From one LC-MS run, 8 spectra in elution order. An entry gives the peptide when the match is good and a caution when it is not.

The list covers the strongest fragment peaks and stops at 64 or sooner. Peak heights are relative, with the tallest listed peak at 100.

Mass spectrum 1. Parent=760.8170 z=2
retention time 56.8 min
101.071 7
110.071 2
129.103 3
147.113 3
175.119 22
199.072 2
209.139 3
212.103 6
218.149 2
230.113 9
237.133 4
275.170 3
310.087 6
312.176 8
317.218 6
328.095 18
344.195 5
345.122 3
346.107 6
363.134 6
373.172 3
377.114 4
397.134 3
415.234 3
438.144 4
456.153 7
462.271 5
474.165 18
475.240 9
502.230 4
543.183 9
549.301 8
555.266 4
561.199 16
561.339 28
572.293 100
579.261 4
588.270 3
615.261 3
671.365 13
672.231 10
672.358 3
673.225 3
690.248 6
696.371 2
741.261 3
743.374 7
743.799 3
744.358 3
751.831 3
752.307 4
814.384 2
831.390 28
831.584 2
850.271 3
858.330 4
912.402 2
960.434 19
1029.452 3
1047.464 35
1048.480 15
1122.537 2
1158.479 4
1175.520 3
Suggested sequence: C[+39.9949]TTQSEC[+57.0215]VPYHR (favoured, 70%); or other (outside chance, 30%)
Assigned peaks: y1 (175.119); y2 (312.176); y3 (475.240); y4 (572.293); y5 (671.365); y6 (831.390); y7 (960.434); y8 (1047.464); y9 (1175.520); y9²⁺ (588.270); b3 (346.107); b4 (474.165); b5 (561.199); b6 (690.248); b7 (850.271); y4-NH3 (555.266); y8-H2O (1029.452); y9-NH3 (1158.479); y9-H2O²⁺ (579.261); b3-H2O (328.095); b4-H2O (456.153); b5-H2O (543.183); b6-H2O (672.231); b6-NH3 (673.225); parent-NH3²⁺ (752.307); int(TQ-H2O) (212.103); int(TQ) (230.113); int(SEC[+57.0215]) (377.114); imm(Q) (101.071); imm(H) (110.071)

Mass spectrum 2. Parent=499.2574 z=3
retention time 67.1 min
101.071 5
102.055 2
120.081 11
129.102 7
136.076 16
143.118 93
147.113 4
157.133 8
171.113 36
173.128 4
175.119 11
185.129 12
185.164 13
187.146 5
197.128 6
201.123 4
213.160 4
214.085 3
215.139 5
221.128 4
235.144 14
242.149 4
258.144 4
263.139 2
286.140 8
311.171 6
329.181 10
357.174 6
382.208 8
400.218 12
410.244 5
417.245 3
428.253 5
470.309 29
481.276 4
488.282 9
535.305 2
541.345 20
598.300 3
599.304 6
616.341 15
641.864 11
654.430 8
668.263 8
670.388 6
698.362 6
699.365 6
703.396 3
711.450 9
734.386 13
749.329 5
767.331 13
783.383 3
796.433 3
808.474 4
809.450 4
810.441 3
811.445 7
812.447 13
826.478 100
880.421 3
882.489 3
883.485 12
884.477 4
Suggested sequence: AGAHTN[+0.9840]DVIQALER (favoured, 75%); or other (outside chance, 25%)
Assigned peaks: y1 (175.119); y3 (417.245); y4 (488.282); y5 (616.341); b7 (668.263); b8 (767.331); b9 (880.421); y3-NH3 (400.218); a2 (101.071); imm(E) (102.055)

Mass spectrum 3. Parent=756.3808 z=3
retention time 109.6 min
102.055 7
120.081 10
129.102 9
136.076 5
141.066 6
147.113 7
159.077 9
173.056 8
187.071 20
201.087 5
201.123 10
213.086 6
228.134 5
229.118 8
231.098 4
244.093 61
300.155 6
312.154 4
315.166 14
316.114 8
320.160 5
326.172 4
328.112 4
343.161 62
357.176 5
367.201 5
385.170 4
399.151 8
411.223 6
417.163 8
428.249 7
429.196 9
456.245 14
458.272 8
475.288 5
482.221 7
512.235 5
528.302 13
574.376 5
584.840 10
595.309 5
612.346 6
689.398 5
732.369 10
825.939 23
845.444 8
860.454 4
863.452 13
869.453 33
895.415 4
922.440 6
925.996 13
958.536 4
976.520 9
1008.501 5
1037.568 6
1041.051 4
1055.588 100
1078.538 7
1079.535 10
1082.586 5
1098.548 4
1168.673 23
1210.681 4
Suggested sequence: ADETLSPDDLKEDLIHSLQK (secure, 99%)
Modified residues: none | Molecular formula: C97H159N25O37 | Monoisotopic mass: 2266.1329 Da | Precursor error: -5.4 ppm | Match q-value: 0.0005 | Order not fixed by the main ion series: P7-L10, E12-I15, S17-Q19
Assigned peaks: y1 (147.113); y4 (475.288); y5 (612.346); y9 (1082.586); y10 (1210.681); y14²⁺ (825.939); y15²⁺ (869.453); y16²⁺ (925.996); y17²⁺ (976.520); y18²⁺ (1041.051); y19²⁺ (1098.548); b2 (187.071); b3 (316.114); b4 (417.163); y1-H2O (129.102); y15-H2O²⁺ (860.454); b4-H2O (399.151); b5-H2O (512.235); a2 (159.077); int(PDD) (328.112); imm(E) (102.055)

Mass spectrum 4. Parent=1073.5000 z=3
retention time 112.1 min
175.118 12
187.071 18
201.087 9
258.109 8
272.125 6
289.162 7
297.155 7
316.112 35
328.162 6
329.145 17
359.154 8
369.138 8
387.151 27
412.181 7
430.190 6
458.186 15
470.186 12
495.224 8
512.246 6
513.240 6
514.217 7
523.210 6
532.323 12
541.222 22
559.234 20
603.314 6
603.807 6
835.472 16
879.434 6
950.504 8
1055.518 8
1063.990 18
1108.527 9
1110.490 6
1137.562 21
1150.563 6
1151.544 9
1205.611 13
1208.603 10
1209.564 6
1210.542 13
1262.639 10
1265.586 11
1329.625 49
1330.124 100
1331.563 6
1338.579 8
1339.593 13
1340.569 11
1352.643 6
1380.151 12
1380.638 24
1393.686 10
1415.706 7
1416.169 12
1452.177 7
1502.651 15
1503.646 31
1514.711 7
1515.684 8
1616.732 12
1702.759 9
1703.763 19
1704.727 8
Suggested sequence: ADEAATPSYFSRPSLDDMGPGTDTTTPLFR picked at isotope +2 (probable, 90%)
Modified residues: none | Molecular formula: C139H210N36O50S | Monoisotopic mass: 3215.4717 Da | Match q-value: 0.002 | Source protein: UvrABC system protein B (uvrB, Q1MF27) | Position in protein: 879-908 | Order not fixed by the main ion series: A1-D2, P7-D17, P20-T22, P27-F29
Assigned peaks: y1 (175.118); y4 (532.323); y7 (835.472); y8 (950.504); y11 (1205.611); y11²⁺ (603.314); y12 (1262.639); y13 (1393.686); y24²⁺ (1329.625); y25²⁺ (1380.151); y28²⁺ (1515.684); b2 (187.071); b3 (316.112); b4 (387.151); b5 (458.186); b6 (559.234); b4-H2O (369.138); b6-H2O (541.222); a4 (359.154); a5 (430.190); int(EAA) (272.125); int(PSYF) (495.224); y24²⁺ isotope (1330.124)

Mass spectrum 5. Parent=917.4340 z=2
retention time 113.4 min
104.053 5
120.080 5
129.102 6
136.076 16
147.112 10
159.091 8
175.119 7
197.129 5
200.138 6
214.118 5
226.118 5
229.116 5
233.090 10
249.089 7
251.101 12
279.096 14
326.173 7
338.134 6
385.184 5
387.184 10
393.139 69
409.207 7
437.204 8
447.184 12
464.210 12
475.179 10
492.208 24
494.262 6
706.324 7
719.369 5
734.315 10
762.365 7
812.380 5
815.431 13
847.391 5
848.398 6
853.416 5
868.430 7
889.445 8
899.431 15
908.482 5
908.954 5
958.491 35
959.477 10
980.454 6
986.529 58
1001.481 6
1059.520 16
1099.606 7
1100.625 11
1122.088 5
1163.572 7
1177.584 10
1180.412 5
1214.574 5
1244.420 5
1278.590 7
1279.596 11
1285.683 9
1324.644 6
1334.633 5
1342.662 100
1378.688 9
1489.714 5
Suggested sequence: N[+0.9840]YNVPWTPVTADNVDK (probable, 85%); or other (outside chance, 15%)
Modified residues: deamidation on N1 | Molecular formula: C82H120N20O28 | Monoisotopic mass: 1832.8581 Da | Precursor error: -2.5 ppm | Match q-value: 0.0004 | Order not fixed by the main ion series: N1-Y2, P5-W6, P8-V9, T10-D15
Assigned peaks: y1 (147.112); y7 (762.365); y9 (958.491); y10 (1059.520); y12 (1342.662); b2 (279.096); b3 (393.139); b4 (492.208); y1-H2O (129.102); y12-H2O (1324.644); b4-NH3 (475.179); a2 (251.101); a4 (464.210); int(VP) (197.129); int(NV) (214.118); int(PWT) (385.184); int(VTAD) (387.184); imm(Y) (136.076); imm(W) (159.091)

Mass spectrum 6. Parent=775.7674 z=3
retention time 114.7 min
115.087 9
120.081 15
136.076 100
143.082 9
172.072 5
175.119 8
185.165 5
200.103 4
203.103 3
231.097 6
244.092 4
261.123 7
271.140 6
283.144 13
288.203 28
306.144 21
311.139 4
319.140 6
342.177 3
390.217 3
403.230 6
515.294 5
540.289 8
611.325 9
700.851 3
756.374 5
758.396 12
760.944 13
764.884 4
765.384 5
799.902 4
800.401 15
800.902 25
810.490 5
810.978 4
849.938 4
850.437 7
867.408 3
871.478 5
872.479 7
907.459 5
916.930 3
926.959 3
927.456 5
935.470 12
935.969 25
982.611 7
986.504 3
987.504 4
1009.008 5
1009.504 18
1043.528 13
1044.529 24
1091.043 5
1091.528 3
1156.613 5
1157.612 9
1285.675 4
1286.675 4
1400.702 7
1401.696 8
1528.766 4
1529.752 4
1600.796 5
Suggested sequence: TEFDIVVPALEQPGTTKPLLR picked at isotope +1 (uncertain, 60%); or other (uncertain, 40%)
Assigned peaks: y1 (175.119); y2 (288.203); y9 (982.611); y14²⁺ (760.944); y15²⁺ (810.490); b2 (231.097); a2 (203.103); imm(F) (120.081)

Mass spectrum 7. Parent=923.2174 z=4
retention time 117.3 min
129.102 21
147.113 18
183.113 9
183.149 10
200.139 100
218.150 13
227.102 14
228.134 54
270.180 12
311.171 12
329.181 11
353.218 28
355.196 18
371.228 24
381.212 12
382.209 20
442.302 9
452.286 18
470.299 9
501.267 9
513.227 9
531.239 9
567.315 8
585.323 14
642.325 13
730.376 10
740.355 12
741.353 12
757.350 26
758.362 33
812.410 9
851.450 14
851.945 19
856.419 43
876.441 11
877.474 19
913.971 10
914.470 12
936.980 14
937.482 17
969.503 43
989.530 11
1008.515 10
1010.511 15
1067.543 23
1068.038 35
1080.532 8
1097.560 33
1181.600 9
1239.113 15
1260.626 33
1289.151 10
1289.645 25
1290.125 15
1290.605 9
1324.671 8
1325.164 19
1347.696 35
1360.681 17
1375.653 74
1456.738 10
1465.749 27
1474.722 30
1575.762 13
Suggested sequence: NITATGAEPLAATDN[+0.9840]LNFGNPEKPEIMGQFVEAVK picked at isotope +2 (uncertain, 40%); or NITATGAEPLAATDNLN[+0.9840]FGNPEKPEIMGQFVEAVK picked at isotope +2 (outside chance, 30%); or NITATGAEPLAATDNLNFGNPEKPEIMGQFVEAVK picked at isotope +3 (outside chance, 20%)
Assigned peaks, taking the likeliest candidate: y1 (147.113); y8 (877.474); y9 (1008.515); y12 (1347.696); y15²⁺ (851.450); y17²⁺ (936.980); y18²⁺ (1010.511); y19²⁺ (1067.543); y21²⁺ (1181.600); y22²⁺ (1239.113); y23²⁺ (1289.645); y24²⁺ (1325.164); y25²⁺ (1360.681); y27²⁺ (1465.749); b2 (228.134); b3 (329.181); b5 (501.267); b8 (758.362); y1-H2O (129.102); y27-H2O²⁺ (1456.738); b3-H2O (311.171); b4-H2O (382.209); b8-H2O (740.355); b8-NH3 (741.353); a2 (200.139); a8 (730.376); int(EP) (227.102); int(PLAA) (353.218); int(PEK) (355.196); y15²⁺ isotope (851.945); y17²⁺ isotope (937.482); y19²⁺ isotope (1068.038)

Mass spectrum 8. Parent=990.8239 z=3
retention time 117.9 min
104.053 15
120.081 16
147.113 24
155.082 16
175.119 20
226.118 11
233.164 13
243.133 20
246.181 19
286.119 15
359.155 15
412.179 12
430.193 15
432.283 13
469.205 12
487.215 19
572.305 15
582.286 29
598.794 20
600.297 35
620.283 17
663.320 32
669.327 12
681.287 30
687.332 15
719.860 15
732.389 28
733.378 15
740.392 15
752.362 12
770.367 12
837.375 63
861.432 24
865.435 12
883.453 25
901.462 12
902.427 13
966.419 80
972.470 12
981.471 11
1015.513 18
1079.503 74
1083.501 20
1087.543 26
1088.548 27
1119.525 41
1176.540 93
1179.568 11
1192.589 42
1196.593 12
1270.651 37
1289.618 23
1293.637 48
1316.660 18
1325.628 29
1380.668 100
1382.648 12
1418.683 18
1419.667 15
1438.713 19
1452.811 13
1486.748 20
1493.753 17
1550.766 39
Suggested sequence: QLEQQLNDNIELIELGEEEGDQSVVK picked at isotope +1 (secure, 99%)
Modified residues: none | Molecular formula: C125H205N33O50 | Monoisotopic mass: 2968.4513 Da | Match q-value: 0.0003 | Order not fixed by the main ion series: Q1-L6, N7-N9, G20-Q22, S23-V24
Assigned peaks: y1 (147.113); y2 (246.181); y4 (432.283); y7 (732.389); y8 (861.432); y10 (1119.525); y11 (1176.540); y12 (1289.618); y13 (1418.683); b6 (740.392); b9 (1083.501); b10 (1196.593); b11 (1325.628); b12 (1438.713); y9-H2O (972.470); b10-NH3 (1179.568); int(DQSV) (430.193)

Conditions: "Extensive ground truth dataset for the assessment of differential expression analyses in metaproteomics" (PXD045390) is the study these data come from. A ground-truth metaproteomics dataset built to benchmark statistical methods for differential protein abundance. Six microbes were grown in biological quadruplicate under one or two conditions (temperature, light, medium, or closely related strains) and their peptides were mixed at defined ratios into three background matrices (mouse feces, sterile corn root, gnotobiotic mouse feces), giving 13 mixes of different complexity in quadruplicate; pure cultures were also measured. The proteins underwent trypsin digestion. Which instrument and fragmentation? Orbitrap Exploris 480 and HCD.